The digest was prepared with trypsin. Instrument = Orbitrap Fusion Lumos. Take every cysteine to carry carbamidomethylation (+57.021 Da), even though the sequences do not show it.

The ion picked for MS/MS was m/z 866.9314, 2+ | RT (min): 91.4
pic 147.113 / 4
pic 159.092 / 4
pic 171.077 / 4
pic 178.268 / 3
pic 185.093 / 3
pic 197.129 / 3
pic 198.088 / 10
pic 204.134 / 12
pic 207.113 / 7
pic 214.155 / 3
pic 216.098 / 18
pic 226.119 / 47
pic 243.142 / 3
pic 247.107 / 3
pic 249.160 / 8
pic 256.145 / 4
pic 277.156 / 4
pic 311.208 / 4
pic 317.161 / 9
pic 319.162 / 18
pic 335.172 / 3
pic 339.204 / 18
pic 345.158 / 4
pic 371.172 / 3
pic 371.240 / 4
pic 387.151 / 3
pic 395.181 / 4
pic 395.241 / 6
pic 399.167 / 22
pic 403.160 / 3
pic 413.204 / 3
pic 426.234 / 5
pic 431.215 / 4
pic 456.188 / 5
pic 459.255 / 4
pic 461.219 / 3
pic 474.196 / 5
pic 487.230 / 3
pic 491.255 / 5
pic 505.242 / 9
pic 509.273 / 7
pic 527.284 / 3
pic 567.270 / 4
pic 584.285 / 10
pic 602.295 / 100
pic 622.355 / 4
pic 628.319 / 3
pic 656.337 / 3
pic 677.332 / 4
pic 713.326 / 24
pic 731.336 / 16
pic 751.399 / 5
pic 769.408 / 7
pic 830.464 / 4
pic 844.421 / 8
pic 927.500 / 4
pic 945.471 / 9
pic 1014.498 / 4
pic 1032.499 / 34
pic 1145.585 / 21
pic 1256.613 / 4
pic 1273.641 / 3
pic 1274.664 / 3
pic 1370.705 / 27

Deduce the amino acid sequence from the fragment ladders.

The precursor, m/z 866.9314 with charge state 2+, has neutral mass 1731.848 Da.

y ions read from the C-terminal end; the starting point is water plus a proton (19.018):
y1 147.113: +128.095 = K
y2 204.134: +57.021 = G
y3 319.162: +115.028 = D
y4 505.242: +186.080 = W
y5 602.295: +97.053 = P
y6 731.336: +129.041 = E
y7 844.421: +113.085 = L/I
y8 945.471: +101.050 = T
y9 1032.499: +87.028 = S
y10 1145.585: +113.086 = L/I
y11 1273.641: +128.056 = Q
y12 1370.705: +97.064 = P
What is left from the last y ion to MH+: 362.15 = a stretch of undetermined residues

Sequence with mass gaps: <362.15>PQLSTLEPWDGK. Mass does not tell L from I, so L stands for either.

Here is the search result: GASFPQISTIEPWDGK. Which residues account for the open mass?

The gap of 362.15 is GASF, calculated 362.159.
Peptide mass: 1731.847 Da (calculated).

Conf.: firm, 99%
Identified fragments: 602.30: y5, 226.12: int. PQ, 1032.50: y9, 1370.71: y12, 713.33: y6-H2O, 399.17: int. PWD, 1145.59: y10, 339.20: int. PQI, 319.16: y3, 216.10: b3, 731.34: y6, 204.13: y2, 198.09: b3-H2O, 584.29: y5-H2O, 505.24: y4, 945.47: y8, 844.42: y7, 426.23: int. PQIS, 456.19: int. PWDG, 431.22: int. STIE, 1256.61: y11-NH3, 345.16: b4-H2O, 147.11: y1, 159.09: imm. W, 1014.50: y9-H2O, 527.28: int. PQIST, 1273.64: y11, 487.23: y4-H2O, 628.32: y11-H2O^2+